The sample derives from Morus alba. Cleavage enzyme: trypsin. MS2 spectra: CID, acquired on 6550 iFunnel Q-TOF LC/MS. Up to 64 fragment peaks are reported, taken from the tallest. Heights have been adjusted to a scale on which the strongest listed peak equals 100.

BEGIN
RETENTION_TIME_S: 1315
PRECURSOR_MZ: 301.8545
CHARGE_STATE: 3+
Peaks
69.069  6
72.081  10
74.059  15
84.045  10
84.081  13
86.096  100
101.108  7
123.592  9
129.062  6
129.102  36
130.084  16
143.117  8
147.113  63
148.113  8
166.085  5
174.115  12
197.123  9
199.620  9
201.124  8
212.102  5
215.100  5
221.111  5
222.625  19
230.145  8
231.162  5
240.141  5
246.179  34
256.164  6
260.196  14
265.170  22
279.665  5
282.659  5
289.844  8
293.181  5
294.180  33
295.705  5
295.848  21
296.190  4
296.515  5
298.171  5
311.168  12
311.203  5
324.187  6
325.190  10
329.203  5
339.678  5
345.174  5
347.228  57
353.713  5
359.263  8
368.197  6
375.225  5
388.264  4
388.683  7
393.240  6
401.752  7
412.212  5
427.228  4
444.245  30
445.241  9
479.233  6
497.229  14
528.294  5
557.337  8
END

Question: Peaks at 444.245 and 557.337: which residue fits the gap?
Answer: gap=113.092; residue=leucine or isoleucine (L/I); residue mass=113.084

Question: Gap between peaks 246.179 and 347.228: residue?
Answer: Observed 101.049, residue mass 101.048, matched to threonine (T).

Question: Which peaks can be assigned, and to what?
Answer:
y1	147.113
y1(2+)	74.059
y2	246.179
y2(2+)	123.592
y3	347.228
y3(2+)	174.115
y7(2+)	401.752
b2	230.145
b4	444.245
b4(2+)	222.625
b5	557.337
y1-H2O	129.102
y1-NH3	130.084
y5-NH3(2+)	279.665
y7-NH3(2+)	393.240
b3-H2O	311.203
precursor-H2O(3+)	295.848
TV internal	201.124
VD internal	215.100
imm V	72.081
imm K-NH3	84.081
imm L/I	86.096
imm K	101.108

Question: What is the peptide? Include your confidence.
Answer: TKVDITVK
Chance of being right: 95%

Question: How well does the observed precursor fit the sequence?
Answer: The deviation from the calculated m/z of 301.8552 is -2.2 ppm.

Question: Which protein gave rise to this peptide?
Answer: 20 kDa chaperonin, chloroplastic (L484_004086, W9R4V1, Morus notabilis), residues 113 to 120.

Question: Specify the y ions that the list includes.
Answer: y1, y2, y3 and y7.

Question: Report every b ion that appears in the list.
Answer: b2, b4 and b5.